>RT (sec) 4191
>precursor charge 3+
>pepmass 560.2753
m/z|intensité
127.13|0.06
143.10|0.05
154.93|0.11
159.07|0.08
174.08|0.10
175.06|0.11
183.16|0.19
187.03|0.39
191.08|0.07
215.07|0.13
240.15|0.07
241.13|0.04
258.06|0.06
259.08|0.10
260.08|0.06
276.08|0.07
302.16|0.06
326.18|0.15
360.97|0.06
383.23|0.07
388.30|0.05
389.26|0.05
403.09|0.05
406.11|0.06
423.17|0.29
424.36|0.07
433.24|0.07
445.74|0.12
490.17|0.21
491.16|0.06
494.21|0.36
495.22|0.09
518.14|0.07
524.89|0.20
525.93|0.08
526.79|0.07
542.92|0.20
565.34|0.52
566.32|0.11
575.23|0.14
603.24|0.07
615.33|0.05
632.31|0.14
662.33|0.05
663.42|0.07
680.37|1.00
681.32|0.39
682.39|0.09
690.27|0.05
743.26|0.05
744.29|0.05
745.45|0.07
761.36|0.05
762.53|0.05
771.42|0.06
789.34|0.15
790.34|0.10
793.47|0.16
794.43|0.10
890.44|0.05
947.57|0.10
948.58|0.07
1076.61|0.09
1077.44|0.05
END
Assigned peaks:
- 175.06: y1
- 276.08: y2
- 423.17: y3
- 494.21: y4
- 565.34: y5
- 680.37: y6
- 793.47: y7
- 890.44: y8
- 445.74: y8^2
- 947.57: y9
- 1076.61: y10
- 215.07: b2
- 433.24: b3
- 490.17: b4
- 603.24: b5
- 789.34: b7
- 258.06: y2-H2O
- 259.08: y2-NH3
- 662.33: y6-H2O
- 771.42: b7-H2O
- 187.03: a2
- 575.23: a5
- 424.36: y3 13C
- 491.16: b4 13C
- 495.22: y4 13C
- 566.32: y5 13C
- 681.32: y6 13C
- 790.34: b7 13C
- 794.43: y7 13C
- 948.58: y9 13C
- 1077.44: y10 13C
Putative IDs:
#1 DVW[Dioxidation]GIEGPIDAAFTR (fairly high)
Precursor mass error: +2.5 ppm
Intensity explained: 67%
Cleavages seen: 13 of 14
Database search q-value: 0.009
Species: Homo sapiens

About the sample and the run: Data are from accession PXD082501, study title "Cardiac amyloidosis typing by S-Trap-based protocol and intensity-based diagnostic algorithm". Sample species: Homo sapiens. The study proposes an S-Trap-based microproteomics workflow on laser-capture microdissected Congo-red-positive areas of endomyocardial biopsies, with an intensity-based scoring algorithm for amyloid typing. Mass spectrometry typing was compared with immunohistochemistry and clinical data in patients with cardiac amyloidosis and inconclusive immunohistochemistry or atypical phenotype. Experimental condition: material: endomyocardial biopsy, amyloid-rich microdissected area; clinical group: cardiac amyloidosis; extract: S-Trap tryptic digest. The enzyme used for digestion was trypsin. Fragmentation: HCD; instrument: Orbitrap Fusion. Expect fragment mass errors of up to 0.5 m/z.